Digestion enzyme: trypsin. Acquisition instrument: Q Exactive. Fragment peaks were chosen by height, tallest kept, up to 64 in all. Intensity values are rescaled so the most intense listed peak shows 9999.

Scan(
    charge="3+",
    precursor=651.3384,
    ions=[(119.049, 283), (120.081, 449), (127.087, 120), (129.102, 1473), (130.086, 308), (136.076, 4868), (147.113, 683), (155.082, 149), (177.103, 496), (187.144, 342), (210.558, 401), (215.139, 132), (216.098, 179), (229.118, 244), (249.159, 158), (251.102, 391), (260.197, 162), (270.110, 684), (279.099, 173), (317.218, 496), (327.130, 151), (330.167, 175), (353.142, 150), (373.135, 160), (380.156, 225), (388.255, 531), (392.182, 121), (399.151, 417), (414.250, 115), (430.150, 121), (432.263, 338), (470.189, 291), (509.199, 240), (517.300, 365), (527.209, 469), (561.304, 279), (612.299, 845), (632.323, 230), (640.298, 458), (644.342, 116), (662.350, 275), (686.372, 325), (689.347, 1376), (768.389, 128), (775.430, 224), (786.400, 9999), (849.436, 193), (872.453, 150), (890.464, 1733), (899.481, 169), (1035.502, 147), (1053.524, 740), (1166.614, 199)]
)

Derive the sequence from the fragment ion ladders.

For precursor m/z 651.3384 and charge 3+: neutral mass 1950.993 Da.

y-ion ladder, read starting at the C-terminus, from H2O plus a proton (19.018):
y1 147.113: +128.095 = K
y2 260.197: +113.084 = L/I
y3 317.218: +57.021 = G
y4 388.255: +71.037 = A
y5 517.300: +129.045 = E
y6 632.323: +115.023 = D
y7 689.347: +57.024 = G
y8 786.400: +97.053 = P
y9 899.481: +113.081 = L/I
Intact peptide (MH+) less the final y ion: 1052.52 = a gap of unknown composition

b ions: N-terminus first, starting mass one proton (1.007):
b 432.263: +431.256 = a gap of unknown composition
b 561.304: +129.041 = E
b 662.350: +101.046 = T
b 775.430: +113.080 = L/I
b 890.464: +115.034 = D
b 1053.524: +163.060 = Y
b 1166.614: +113.090 = L/I

From these steps alone: {431.256}ETLDYLPGDEAGLK. I and L are not distinguished.

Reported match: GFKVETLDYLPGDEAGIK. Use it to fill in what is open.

GFKV weighs 431.253, for the gap of 431.256.
Total: 1950.994 Da calculated, 1950.993 Da from the precursor.

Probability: 99%
Identified fragments: imm. F 120.081, internal PG-CO 127.087, y1-H2O 129.102, y1-NH3 130.086, imm. Y 136.076, y1 147.113, internal PG 155.082, a2 177.103, internal TL-CO 187.144, internal TL 215.139, internal VE 229.118, internal DY-CO 251.102, y2 260.197, internal PGD 270.110, internal DY 279.099, y3 317.218, internal VET 330.167, internal GDEA 373.135, y4 388.255, internal LDY 392.182, internal PGDE 399.151, b4-H2O 414.250, b4 432.263, internal PGDEA 470.189, y5 517.300, internal PGDEAG 527.209, b5 561.304, y6 632.323, b6-H2O 644.342, b6 662.350, y7 689.347, y8-H2O 768.389, b7 775.430, y8 786.400, b8-H2O 872.453, b8 890.464, y9 899.481, b9 1053.524, b10 1166.614